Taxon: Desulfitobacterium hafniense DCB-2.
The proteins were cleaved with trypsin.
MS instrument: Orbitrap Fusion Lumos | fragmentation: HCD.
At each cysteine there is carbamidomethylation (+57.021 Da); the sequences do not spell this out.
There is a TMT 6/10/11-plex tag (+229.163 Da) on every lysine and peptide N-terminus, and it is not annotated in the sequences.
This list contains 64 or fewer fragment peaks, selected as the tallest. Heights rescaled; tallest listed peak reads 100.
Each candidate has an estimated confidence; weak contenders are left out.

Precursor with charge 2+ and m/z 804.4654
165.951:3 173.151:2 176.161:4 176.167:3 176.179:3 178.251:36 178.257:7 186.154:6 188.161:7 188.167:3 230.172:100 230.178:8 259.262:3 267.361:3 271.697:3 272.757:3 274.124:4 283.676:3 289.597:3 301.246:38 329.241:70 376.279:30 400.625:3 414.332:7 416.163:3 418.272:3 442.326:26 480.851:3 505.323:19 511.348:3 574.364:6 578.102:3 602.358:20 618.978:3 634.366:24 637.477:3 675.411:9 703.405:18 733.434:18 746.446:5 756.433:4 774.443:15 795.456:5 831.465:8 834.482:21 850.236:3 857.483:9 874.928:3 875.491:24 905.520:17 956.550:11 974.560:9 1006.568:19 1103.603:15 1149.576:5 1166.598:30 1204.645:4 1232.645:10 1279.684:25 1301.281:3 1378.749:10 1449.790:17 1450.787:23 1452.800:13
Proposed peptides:
#1 VICTATVEEK (almost certain, 99%)
Modified residues: only the fixed ones | Chemical formula: C64[13C]8H124N14[15N]2O22S | Calculated monoisotopic mass: 1606.9006 Da | Precursor mass error: +9.7 ppm | Matched intensity: 75% | Cleavages seen: 9 of 9 | Source protein: Ribonuclease PH (rph, B8FVJ2) | Organism: Desulfitobacterium hafniense
Annotated peaks: {"intact tag": 230.17, "int. IC": 274.12, "a(1)": 301.25, "b(1)": 329.24, "y(1)": 376.28, "a(2)": 414.33, "b(2)": 442.33, "y(2)": 505.32, "a(3)": 574.36, "b(3)": 602.36, "y(3)": 634.37, "a(4)": 675.41, "b(4)": 703.41, "y(4)": 733.43, "a(5)": 746.45, "b(5)-H2O": 756.43, "b(5)": 774.44, "p-H2O++": 795.46, "y(5)": 834.48, "b(6)-H2O": 857.48, "b(6)": 875.49, "y(6)": 905.52, "b(7)-H2O": 956.55, "b(7)": 974.56, "y(7)": 1006.57, "b(8)": 1103.60, "y(8)-NH3": 1149.58, "y(8)": 1166.60, "a(9)": 1204.65, "b(9)": 1232.65, "y(9)": 1279.68}